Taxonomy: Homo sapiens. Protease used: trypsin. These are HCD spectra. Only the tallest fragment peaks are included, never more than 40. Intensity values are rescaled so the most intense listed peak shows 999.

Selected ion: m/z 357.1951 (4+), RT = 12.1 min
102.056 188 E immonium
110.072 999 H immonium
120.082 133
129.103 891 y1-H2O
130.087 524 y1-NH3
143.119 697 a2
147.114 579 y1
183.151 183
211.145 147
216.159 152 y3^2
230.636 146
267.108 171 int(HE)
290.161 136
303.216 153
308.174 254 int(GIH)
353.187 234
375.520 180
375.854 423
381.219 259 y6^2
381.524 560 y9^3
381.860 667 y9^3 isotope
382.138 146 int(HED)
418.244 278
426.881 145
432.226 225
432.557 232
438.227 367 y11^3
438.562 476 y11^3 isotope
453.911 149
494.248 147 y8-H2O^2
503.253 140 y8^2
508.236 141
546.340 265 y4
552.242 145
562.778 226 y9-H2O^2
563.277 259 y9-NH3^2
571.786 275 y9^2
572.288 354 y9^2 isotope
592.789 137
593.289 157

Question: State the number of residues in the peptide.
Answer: Residues: 12.

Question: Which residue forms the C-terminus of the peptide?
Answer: K (lysine).

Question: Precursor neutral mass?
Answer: 1424.751 Da, found by subtracting 1.00728 from the m/z and multiplying the difference by 4.

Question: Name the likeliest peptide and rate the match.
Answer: LGIHEDSQN[Deamidated]RKK
Conf.: probable, 95%